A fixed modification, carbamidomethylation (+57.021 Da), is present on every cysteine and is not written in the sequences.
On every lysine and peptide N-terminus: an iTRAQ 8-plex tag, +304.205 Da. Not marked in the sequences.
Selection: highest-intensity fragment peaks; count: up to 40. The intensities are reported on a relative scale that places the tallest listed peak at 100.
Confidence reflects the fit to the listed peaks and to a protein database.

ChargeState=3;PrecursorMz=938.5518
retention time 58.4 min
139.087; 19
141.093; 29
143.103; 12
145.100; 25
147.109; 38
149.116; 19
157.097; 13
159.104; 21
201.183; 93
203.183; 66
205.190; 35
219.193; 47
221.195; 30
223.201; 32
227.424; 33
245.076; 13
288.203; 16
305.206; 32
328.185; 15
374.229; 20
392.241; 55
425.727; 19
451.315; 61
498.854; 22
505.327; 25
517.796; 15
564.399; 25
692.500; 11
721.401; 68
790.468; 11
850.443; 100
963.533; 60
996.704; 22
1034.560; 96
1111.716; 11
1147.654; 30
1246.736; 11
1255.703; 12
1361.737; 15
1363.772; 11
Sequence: SLTDELALVDVLEDKLK (confident, 99%)
Mods: only the fixed ones | Chemical formula: C105[13C]21H217N28[15N]3O39 | Calculated mass: 2812.6566 Da | Mass error: -8.2 ppm | Backbone bonds with an ion: 13 of 16 | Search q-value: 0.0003 | Measured neutral mass: 2812.634 Da | Stretches of unproven order: T3-D4, V11-E13
Fragment matches: 850.44 (b(5)); 1034.56 (b(7)); 721.40 (b(4)); 451.32 (y(1)); 963.53 (b(6)); 392.24 (b(1)); 1147.65 (b(8)); 505.33 (b(2)); 564.40 (y(2)); 498.85 (y(3)(2+)); 996.70 (y(3)); 328.19 (internal-LVD); 1361.74 (b(10)); 245.08 (internal-DE); 1111.72 (y(4)); 1246.74 (b(9))

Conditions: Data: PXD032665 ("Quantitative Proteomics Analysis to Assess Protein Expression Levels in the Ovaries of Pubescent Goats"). The sample was obtained from Capra hircus. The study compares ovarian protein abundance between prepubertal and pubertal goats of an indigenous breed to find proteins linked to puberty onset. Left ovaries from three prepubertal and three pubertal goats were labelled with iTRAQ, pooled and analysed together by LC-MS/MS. Conditions of this sample: strain: Anhui white goat; material: ovary; itraq mix: prepubertal and pubertal ovaries. Proteins were digested with trypsin. The peptides were measured on Q Exactive HF.